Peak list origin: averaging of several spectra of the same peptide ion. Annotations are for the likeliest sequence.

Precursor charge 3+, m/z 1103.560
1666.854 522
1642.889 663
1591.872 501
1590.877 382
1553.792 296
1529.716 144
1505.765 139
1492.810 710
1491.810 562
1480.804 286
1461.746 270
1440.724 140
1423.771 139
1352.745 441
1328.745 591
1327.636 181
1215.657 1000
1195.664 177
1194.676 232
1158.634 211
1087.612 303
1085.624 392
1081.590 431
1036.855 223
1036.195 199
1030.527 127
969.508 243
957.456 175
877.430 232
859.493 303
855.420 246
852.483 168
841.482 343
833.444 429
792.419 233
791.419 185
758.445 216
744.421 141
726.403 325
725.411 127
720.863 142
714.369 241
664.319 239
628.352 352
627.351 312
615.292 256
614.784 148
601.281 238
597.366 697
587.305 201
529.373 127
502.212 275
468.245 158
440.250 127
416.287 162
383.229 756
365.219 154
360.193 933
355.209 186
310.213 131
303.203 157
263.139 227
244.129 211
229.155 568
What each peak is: 355.209 is y3 +HAK, 855.420 is y7, 1081.590 is y9 +IL, 1194.676 is y10 +L, 1352.745 is y12 +GT, 1423.771 is y13 +A, 1480.804 is y14 +G, 1666.854 is y16 +GE, 1461.746 is y27(2+), 1553.792 is y29(2+) +PS, 1036.195 is y29(3+), 1529.716 is b14, 1195.664 is y10 iso1
Best candidate: TTPSPFDENRDGLVIGEGAGTLILEELEHAK, 90%
Formula: C144H230N38O51 | Cleavages seen: 11 of 30 | Stretches of unproven order: P3-S4, P5-V14, G16-E17, G20-T21, E25-E28, H29-K31

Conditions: The sample derives from Escherichia coli. The method of fragmentation was HCD.